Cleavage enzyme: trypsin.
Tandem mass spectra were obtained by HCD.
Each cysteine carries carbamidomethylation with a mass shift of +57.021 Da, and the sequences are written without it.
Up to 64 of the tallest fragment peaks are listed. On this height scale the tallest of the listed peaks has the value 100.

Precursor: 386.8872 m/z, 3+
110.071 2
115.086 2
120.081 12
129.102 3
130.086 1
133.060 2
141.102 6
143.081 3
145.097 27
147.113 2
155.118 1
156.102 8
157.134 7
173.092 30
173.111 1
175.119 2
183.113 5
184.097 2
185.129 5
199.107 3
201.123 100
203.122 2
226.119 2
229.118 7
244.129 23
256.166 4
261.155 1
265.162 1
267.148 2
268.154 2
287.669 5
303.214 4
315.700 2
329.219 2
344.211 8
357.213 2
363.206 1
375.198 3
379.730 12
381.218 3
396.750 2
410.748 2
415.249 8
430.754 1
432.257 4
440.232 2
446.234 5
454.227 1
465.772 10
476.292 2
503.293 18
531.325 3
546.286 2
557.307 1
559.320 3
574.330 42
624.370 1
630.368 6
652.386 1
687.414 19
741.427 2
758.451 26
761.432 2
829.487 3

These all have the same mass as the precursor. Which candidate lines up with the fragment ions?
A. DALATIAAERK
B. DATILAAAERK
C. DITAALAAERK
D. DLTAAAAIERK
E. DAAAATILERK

Pick C, DITAALAAERK. The b and y ion matches total 8 for A, 8 for B, 14 for C, 11 for D and 3 for E.

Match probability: 99%
Labelled peaks: 147.113 -> y1, 303.214 -> y2, 432.257 -> y3, 503.293 -> y4, 574.330 -> y5, 287.669 -> y5 2+, 687.414 -> y6, 344.211 -> y6 2+, 758.451 -> y7, 379.730 -> y7 2+, 829.487 -> y8, 415.249 -> y8 2+, 465.772 -> y9 2+, 229.118 -> b2, 129.102 -> y1-H2O, 130.086 -> y1-NH3, 557.307 -> y5-NH3, 741.427 -> y7-NH3, 454.227 -> b5-H2O, 201.123 -> a2, 115.086 -> internal AA-CO, 143.081 -> internal AA, 145.097 -> internal TA-CO, 157.134 -> internal AL-CO, 173.092 -> internal TA, 185.129 -> internal AL, 226.119 -> internal TAA-H2O, 244.129 -> internal TAA, 256.166 -> internal AAL, 357.213 -> internal ITAA